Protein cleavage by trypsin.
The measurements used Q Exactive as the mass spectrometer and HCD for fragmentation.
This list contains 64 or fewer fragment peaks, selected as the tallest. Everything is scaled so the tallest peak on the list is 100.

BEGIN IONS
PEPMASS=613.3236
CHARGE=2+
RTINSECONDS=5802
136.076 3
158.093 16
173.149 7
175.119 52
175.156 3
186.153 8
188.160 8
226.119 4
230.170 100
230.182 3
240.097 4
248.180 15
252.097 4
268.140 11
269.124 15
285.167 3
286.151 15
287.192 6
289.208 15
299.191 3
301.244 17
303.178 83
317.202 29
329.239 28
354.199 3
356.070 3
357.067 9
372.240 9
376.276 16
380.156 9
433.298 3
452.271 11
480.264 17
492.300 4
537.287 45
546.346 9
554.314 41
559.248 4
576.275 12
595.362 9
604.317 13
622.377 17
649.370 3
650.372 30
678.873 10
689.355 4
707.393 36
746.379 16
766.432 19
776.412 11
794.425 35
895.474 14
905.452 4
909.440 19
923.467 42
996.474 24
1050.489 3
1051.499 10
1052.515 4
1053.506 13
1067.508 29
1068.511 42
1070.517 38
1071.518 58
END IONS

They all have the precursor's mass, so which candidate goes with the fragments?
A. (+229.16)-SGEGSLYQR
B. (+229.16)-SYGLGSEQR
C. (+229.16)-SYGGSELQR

Best fit: B

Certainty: very strong
Peaks accounted for: 136.076 (immonium Y); 158.093 (y1-NH3); 175.119 (y1); 230.170 (intact tag); 285.167 (y2-H2O); 286.151 (y2-NH3); 289.208 (a1); 303.178 (y2); 317.202 (b1); 452.271 (a2); 480.264 (b2); 537.287 (b3); 559.248 (y5-NH3); 576.275 (y5); 604.317 (p-H2O++); 622.377 (a4); 650.372 (b4); 689.355 (y6); 707.393 (b5); 746.379 (y7); 766.432 (a6); 776.412 (b6-H2O); 794.425 (b6); 895.474 (a7); 905.452 (b7-H2O); 909.440 (y8); 923.467 (b7)